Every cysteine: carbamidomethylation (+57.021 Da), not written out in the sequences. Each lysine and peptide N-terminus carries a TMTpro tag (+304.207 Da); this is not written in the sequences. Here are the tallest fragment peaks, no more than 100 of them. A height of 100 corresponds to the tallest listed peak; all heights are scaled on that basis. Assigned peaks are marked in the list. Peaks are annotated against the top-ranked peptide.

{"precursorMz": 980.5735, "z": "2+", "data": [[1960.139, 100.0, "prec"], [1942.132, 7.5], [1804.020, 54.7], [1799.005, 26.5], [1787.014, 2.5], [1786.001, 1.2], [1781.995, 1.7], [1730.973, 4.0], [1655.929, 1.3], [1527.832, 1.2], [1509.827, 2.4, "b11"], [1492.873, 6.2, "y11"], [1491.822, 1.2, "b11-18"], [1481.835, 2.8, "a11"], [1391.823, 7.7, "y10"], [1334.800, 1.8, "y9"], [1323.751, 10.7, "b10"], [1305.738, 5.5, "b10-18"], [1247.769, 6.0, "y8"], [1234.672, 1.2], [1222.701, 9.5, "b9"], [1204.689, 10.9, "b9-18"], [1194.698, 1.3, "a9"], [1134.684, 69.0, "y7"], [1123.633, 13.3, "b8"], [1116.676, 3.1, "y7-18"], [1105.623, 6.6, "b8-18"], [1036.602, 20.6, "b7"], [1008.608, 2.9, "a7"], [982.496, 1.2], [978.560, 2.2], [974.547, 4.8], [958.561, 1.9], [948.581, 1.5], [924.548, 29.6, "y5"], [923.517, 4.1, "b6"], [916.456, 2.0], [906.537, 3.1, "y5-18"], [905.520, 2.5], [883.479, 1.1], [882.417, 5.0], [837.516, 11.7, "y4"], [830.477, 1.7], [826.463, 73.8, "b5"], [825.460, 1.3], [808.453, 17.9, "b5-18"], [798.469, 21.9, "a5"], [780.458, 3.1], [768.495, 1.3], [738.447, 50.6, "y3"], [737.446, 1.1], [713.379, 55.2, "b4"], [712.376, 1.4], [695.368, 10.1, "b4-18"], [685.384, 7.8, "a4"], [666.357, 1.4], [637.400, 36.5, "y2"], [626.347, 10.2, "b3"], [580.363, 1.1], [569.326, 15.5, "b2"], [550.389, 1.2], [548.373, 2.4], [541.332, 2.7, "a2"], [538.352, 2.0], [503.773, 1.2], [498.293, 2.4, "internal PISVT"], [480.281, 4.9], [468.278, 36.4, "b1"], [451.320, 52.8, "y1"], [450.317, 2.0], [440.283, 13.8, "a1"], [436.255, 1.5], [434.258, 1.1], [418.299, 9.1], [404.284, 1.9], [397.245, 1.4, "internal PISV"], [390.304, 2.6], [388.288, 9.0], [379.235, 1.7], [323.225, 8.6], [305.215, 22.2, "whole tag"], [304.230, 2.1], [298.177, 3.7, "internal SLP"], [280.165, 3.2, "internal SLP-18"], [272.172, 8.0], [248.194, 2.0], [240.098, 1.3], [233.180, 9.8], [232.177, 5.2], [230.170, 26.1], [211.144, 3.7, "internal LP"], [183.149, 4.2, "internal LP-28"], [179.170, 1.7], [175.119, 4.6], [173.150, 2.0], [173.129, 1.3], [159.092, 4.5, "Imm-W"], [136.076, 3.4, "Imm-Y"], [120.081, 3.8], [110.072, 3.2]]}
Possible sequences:
1. YTGSLPISVTWK 99%
Modified residues: only the fixed ones
Calculated mass: 1959.1326 Da
Precursor error: -0.1 ppm
Backbone bonds with an ion: 11 of 11
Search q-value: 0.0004
Organism: Python bivittatus
Neutral mass: 1959.132 Da

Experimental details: Sample origin: Python bivittatus. Sample details: material: heart ventricle tissue; mixed: pooled feeding timepoints (TMT multiplex). Enzymatic digestion was performed using trypsin. Source instrument: Q Exactive HF-X. The software merged each recognised isotope cluster into one peak at charge 1.